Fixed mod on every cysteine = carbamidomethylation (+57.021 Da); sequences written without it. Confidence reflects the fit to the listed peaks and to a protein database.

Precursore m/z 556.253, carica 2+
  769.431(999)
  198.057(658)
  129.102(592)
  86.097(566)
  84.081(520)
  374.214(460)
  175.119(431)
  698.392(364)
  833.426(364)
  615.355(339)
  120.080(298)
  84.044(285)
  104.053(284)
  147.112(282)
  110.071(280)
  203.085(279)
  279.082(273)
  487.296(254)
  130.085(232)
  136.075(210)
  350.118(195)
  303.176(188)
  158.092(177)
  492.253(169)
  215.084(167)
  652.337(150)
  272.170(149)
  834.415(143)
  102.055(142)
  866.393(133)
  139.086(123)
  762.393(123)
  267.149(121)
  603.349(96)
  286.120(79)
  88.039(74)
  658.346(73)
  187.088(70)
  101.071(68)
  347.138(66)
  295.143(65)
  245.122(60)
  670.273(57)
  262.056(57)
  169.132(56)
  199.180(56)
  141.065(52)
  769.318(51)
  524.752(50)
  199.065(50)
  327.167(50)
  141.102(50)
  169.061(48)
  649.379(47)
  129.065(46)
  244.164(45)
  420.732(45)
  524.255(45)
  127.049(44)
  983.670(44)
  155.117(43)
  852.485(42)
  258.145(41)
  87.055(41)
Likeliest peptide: MM[Oxidation]AM[Oxidation]QIAGAR
Assignment confidence: 65%
Alternatives: M[Oxidation]MAM[Oxidation]QIAGAR 30%
The fragments leave the site open.
Protein's organism: Mytilus edulis; Measured neutral mass: 1110.491 Da
Peaks accounted for for the first candidate: {"imm Q-NH3": 84.04, "imm L/I": 86.10, "imm Q": 101.07, "imm M": 104.05, "y1-NH3": 158.09, "y1": 175.12, "b2-CH4SO": 215.08, "b2": 279.08, "b3-CH4SO": 286.12, "y3": 303.18, "int(AM[Oxidation]Q)": 347.14, "b3": 350.12, "y4": 374.21, "y5": 487.30, "precursor-CH4SO(2+)": 524.26, "precursor-CH4SO(2+) M+1": 524.75, "y6": 615.36, "y7-CH4SO": 698.39, "y7": 762.39, "y8-CH4SO": 769.43, "y8": 833.43}

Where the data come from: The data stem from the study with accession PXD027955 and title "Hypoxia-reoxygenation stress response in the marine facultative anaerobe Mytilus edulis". Organism(s): Mytilus edulis. Recorded for this sample: material: digestive gland mitochondria; extract: phosphoprotein enrichment; treatment: normoxic control. The sample was digested using trypsin. MS used: Q Exactive.